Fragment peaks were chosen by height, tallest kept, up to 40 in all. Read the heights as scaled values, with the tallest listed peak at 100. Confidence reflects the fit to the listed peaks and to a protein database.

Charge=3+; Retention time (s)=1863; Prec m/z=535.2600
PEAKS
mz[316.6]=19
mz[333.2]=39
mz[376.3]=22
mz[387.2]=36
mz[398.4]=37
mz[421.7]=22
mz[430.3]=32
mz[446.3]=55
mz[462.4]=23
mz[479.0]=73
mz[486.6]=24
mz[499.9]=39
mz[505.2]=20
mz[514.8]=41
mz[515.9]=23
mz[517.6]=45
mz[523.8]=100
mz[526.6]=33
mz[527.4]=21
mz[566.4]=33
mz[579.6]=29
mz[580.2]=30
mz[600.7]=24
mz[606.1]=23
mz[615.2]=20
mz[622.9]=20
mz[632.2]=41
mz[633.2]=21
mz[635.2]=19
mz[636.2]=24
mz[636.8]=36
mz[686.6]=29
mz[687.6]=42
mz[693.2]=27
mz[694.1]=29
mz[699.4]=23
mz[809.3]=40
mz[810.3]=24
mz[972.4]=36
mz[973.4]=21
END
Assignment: [TMT6plex]-DEDGYYWITGR
Estimated probability: 90%
Other contenders: nothing close
Mods: a TMT 6/10/11-plex tag on the N-terminus
Formula: C70[13C]4H103N16[15N]O23
Bonds covered: 4 of 10
Protein: Acetyl-coenzyme A synthetase (acs, P27550)
Measured neutral mass: 1602.758 Da
Order not shown by the fragments: D1-Y5, T9-R11
Peak identities: y4 (446.3); y5 (632.2); b5 (809.3); y3 (333.2); y6^2 (398.4); b6 (972.4); b8^2 (636.8); b7^2 (580.2); b6^2 (486.6); b5 M+1 (810.3); y5 M+1 (633.2); b6 M+1 (973.4); y5-NH3 (615.2); y5^2 (316.6)

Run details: Material from Escherichia coli was analysed. Experimental condition: strain: DH5-alpha; material: cell lysate digest; medium: LB broth. Peptides were generated by digestion with trypsin. MS instrument: Orbitrap Fusion | fragmentation: CID. Low-resolution MS/MS; allow 0.5 m/z on fragment masses.